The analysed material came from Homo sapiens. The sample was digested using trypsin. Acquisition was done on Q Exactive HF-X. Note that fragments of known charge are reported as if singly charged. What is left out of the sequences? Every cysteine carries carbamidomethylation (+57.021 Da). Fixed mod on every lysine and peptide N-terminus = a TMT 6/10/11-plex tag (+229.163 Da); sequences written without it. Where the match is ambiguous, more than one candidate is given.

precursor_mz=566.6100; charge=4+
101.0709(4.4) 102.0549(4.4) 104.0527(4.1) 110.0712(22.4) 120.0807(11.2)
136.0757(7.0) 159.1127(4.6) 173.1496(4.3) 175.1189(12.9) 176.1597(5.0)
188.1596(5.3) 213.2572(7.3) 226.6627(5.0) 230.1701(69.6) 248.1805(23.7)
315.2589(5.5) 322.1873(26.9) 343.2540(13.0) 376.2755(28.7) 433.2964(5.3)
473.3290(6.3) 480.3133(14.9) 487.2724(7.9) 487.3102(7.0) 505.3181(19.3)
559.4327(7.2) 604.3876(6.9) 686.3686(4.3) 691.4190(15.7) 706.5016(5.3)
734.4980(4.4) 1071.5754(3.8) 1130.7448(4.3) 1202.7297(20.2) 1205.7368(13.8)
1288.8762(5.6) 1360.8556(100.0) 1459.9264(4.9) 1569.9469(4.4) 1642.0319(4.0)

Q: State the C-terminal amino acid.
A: Lysine (K).

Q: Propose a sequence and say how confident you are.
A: KFPKGDVISVEK
Estimated probability: 0.99

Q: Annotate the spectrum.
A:
y1: 376.2755
y2: 505.3181
y3: 604.3876
y4: 691.4190
b2: 734.4980
b6: 1360.8556
b7: 1459.9264
b7+++: 487.3102
b9-H2O: 1642.0319
a1: 559.4327
a2: 706.5016
E immonium: 102.0549
F immonium: 120.0807
intact tag: 230.1701

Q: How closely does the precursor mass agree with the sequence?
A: Since the calculated m/z is 566.6103, the error works out to -0.6 ppm.

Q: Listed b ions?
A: b2, b6 and b7.

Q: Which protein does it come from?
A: Integrin-linked kinase-associated serine/threonine phosphatase 2C (ILKAP, Q9H0C8), residues 174 to 185.

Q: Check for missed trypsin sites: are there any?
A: Uncut after K1 and K4; total 2.